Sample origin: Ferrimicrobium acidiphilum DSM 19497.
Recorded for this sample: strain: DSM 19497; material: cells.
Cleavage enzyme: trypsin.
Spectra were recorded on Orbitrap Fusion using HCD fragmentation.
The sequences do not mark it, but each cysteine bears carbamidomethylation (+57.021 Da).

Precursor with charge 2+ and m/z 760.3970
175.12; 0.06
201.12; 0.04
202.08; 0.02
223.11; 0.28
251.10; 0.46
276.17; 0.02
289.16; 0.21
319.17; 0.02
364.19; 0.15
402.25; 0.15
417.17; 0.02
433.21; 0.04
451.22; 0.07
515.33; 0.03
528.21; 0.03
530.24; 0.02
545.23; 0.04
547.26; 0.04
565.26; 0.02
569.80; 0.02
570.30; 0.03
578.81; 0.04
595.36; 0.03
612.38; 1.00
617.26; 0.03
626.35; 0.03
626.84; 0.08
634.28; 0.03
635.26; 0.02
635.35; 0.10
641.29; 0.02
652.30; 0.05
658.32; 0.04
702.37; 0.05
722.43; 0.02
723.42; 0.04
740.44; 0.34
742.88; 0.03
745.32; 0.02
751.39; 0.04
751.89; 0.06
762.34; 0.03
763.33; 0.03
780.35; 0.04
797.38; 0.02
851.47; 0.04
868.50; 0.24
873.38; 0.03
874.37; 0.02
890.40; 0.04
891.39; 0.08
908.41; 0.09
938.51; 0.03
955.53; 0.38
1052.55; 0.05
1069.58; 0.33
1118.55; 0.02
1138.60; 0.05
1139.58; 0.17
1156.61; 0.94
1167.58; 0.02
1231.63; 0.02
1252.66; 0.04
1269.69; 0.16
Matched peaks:
175.12: y1 +R
289.16: y2 +N
402.25: y3 +L
515.33: y4 +L
612.38: y5 +P
740.44: y6 +Q
868.50: y7 +Q
955.53: y8 +S
1069.58: y9 +N
1156.61: y10 +S
578.81: y10^2
1269.69: y11 +I
635.35: y11^2
251.10: b2 +SY
364.19: b3 +I
451.22: b4 +S
565.26: b5 +N
652.30: b6 +S
780.35: b7 +Q
908.41: b8 +Q
1118.55: b10 +PL
1231.63: b11 +L
595.36: y5-17
723.42: y6-17
851.47: y7-17
938.51: y8-17
1052.55: y9-17
1138.60: y10-18
1139.58: y10-17
569.80: y10-18^2
570.30: y10-17^2
1252.66: y11-17
626.35: y11-18^2
626.84: y11-17^2
433.21: b4-18
547.26: b5-18
634.28: b6-18
635.26: b6-17
762.34: b7-18
763.33: b7-17
890.40: b8-18
891.39: b8-17
223.11: a2
751.39: precursor-18^2
751.89: precursor-17^2
201.12: int. IS
202.08: int. SN
417.17: int. SNSQ
Best candidate: SYISNSQQPLLNR
Match confidence: 99%
Modified residues: none; Mass error: +0.3 ppm; Matched intensity: 94%; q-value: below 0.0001; Order not fixed by the main ion series: S1-Y2